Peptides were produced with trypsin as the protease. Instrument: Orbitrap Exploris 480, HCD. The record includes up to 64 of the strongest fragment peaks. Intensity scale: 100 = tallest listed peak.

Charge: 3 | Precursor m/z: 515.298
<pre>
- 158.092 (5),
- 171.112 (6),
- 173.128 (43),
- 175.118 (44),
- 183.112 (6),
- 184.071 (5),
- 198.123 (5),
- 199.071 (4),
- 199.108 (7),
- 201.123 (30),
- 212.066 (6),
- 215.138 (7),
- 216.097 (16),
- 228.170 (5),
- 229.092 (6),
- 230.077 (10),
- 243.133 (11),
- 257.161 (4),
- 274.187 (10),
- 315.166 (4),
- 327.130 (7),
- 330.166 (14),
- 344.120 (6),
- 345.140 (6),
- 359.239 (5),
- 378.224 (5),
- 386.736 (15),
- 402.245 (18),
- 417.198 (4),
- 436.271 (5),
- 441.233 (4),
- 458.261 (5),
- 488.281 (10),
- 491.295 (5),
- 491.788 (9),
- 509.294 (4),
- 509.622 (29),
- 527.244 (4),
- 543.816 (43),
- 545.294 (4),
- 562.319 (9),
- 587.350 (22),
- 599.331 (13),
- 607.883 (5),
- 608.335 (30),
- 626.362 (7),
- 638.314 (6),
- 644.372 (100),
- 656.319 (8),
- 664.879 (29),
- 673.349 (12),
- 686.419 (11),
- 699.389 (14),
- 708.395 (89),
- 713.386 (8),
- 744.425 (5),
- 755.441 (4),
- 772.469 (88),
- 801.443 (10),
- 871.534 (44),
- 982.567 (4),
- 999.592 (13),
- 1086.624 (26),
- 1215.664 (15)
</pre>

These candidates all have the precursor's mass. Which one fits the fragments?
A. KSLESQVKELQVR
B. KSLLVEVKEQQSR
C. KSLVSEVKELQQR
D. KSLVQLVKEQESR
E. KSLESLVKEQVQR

Choice A, KSLESQVKELQVR. The matched b and y ions number 18 for A, 5 for B, 9 for C, 5 for D and 11 for E.

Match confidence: 99%
Labelled peaks: y1-NH3 = 158.092, int(SL-CO) = 173.128, y1 = 175.118, int(SL-H2O) = 183.112, b2-H2O = 198.123, b2-NH3 = 199.108, int(SL) = 201.123, int(LE-CO) = 215.138, int(SQ) = 216.097, int(VK) = 228.170, int(LE) = 243.133, y2-NH3 = 257.161, y2 = 274.187, int(SQV) = 315.166, int(ESQ-H2O) = 327.130, int(SLE) = 330.166, int(ESQ) = 345.140, y6-NH3++ = 378.224, y6++ = 386.736, y3 = 402.245, int(SLES) = 417.198, y7++ = 436.271, b4-NH3 = 441.233, b4 = 458.261, y8-H2O++ = 491.295, y8-NH3++ = 491.788, precursor-H2O+++ = 509.294, precursor-NH3+++ = 509.622, y9++ = 543.816, b5 = 545.294, y10-H2O++ = 599.331, y10++ = 608.335, y5-H2O = 626.362, y5 = 644.372, b6-NH3 = 656.319, y11++ = 664.879, b6 = 673.349, y12-H2O++ = 699.389, y12++ = 708.395, y6-NH3 = 755.441, y6 = 772.469, y7 = 871.534, y8-NH3 = 982.567, y8 = 999.592, y9 = 1086.624, y10 = 1215.664